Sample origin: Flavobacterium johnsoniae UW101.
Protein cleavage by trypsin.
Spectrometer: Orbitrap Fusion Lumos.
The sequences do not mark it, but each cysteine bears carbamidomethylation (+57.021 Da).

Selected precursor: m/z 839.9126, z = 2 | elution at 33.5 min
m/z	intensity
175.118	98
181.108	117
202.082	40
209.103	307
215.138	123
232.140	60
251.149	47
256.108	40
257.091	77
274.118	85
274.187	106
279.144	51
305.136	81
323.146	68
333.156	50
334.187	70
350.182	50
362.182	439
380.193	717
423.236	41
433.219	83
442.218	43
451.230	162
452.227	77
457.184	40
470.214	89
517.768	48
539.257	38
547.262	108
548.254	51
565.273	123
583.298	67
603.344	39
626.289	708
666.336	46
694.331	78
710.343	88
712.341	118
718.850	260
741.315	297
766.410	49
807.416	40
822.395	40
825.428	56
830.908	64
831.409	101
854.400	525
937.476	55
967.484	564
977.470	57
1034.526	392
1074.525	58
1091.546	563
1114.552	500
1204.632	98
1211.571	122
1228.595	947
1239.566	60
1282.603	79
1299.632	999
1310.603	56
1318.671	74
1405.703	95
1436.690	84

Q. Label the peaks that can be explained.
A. 175.118 -> y1 +R, 232.140 -> y2 +G, 452.227 -> y4 +GY, 539.257 -> y5 +S, 626.289 -> y6 +S, 741.315 -> y7 +D, 854.400 -> y8 +I, 967.484 -> y9 +I, 1114.552 -> y10 +F, 1228.595 -> y11 +N, 1299.632 -> y12 +A, 1436.690 -> y13 +H, 718.850 -> y13^2, 380.193 -> b3 +EIH, 451.230 -> b4 +A, 565.273 -> b5 +N, 712.341 -> b6 +F, 825.428 -> b7 +I, 1211.571 -> y11-NH3, 1282.603 -> y12-NH3, 710.343 -> y13-NH3^2, 362.182 -> b3-H2O, 433.219 -> b4-H2O, 547.262 -> b5-H2O, 694.331 -> b6-H2O, 807.416 -> b7-H2O, 215.138 -> a2, 423.236 -> a4, 830.908 -> p-H2O^2, 181.108 -> internal HA-CO, 209.103 -> internal HA, 251.149 -> internal IH, 323.146 -> internal HAN, 333.156 -> internal ANF, 470.214 -> internal HANF, 831.409 -> p-H2O^2 iso1

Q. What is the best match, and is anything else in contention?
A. EIHANFIIDSSGYGR
Match probability: 0.99

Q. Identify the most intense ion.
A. mz=1299.632; ion=y12; description=the last 12 residues (ANFIIDSSGYGR), charge 1+

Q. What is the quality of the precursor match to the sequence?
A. Calculated m/z 839.9128 implies an error of -0.3 ppm.

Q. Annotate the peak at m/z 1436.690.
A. The annotation at m/z 1436.690 is y13, which stands for the last 13 residues (HANFIIDSSGYGR), charge 1+.